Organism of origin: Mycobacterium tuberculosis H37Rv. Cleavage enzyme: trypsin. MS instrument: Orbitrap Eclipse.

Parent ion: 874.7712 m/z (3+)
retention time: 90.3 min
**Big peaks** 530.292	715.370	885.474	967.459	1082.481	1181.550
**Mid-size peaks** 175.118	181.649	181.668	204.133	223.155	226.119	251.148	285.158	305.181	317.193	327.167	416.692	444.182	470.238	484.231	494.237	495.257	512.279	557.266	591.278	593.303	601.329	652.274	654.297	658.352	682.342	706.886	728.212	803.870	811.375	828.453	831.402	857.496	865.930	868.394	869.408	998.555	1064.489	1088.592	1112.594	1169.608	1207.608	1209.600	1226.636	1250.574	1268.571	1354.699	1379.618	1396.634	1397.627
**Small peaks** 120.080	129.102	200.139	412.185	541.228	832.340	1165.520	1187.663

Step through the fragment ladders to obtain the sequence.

The precursor at m/z 874.7712, charge 3+, has a neutral mass of 2621.292 Da.

y ions: C-terminus first, starting mass water plus a proton (19.018):
y2 204.133: +185.115 = a gap that could be G + K
y3 305.181: +101.048 = T
y5 530.292: +225.111 = a gap that could be P + Q
y6 601.329: +71.037 = A
y7 658.352: +57.023 = G
y8 715.370: +57.018 = G
y9 828.453: +113.083 = L/I
y10 885.474: +57.021 = G
y11 998.555: +113.081 = L/I
y12 1112.594: +114.039 = N
y13 1169.608: +57.014 = G
y14 1226.636: +57.028 = G
y ion 1354.699: +128.063 = a gap that could be Q, or A + G
Delta mass, final y ion to intact peptide (MH+): 1267.60 = a gap (residues unknown)

With a proton (1.007) as the starting point, the b ladder from the N-terminus reads:
b2 251.148: +250.141 = a gap that could be H + L/I
b4 494.237: +243.089 = a gap that could be D + Q, or E + N, or G + W
b5 593.303: +99.066 = V
b ion 811.375: +218.072 = a gap that could be A + M(+15.99), or M + S
b ion 868.394: +57.019 = G
b ion 967.459: +99.065 = V
b ion 1082.481: +115.022 = D
b ion 1181.550: +99.069 = V
b ion 1268.571: +87.021 = S
b ion 1396.634: +128.063 = a gap that could be Q, or A + G

The steps fix (250.141 Da)(243.089 Da)V(218.072 Da)GVDVS(128.063 Da)GGNLGLGGA(225.111 Da)T(185.115 Da), where a mass stands for residues that they leave open. Each L may be isoleucine.

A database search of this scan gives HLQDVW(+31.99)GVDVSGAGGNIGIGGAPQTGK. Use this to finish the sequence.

HL accounts for the 250.141 gap (calc. 250.143).
QD accounts for the 243.089 gap (calc. 243.086).
W(+31.99) accounts for the 218.072 gap (calc. 218.069).
GA accounts for the 128.063 gap (calc. 128.059).
PQ accounts for the 225.111 gap (calc. 225.111).
GK accounts for the 185.115 gap (calc. 185.116).
Peptide mass: 2621.283 Da (calculated).

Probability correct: 90%
Ion assignments:
  129.102 y1-H2O
  204.133 y2
  223.155 a2
  226.119 internal-PQ
  251.148 b2
  305.181 y3
  327.167 internal-PQT
  484.231 b8(2+)
  494.237 b4
  512.279 y5-H2O
  530.292 y5
  591.278 b10(2+)
  593.303 b5
  601.329 y6
  654.297 b12-H2O(2+)
  658.352 y7
  715.370 y8
  803.870 b16-H2O(2+)
  811.375 b6
  828.453 y9
  868.394 b7
  869.408 b17(2+)
  885.474 y10
  967.459 b8
  998.555 y11
  1064.489 b9-H2O
  1082.481 b9
  1112.594 y12
  1169.608 y13
  1181.550 b10
  1209.600 y14-NH3
  1226.636 y14
  1250.574 b11-H2O
  1268.571 b11
  1354.699 y16
  1379.618 b13-NH3
  1396.634 b13
  1397.627 b13 iso1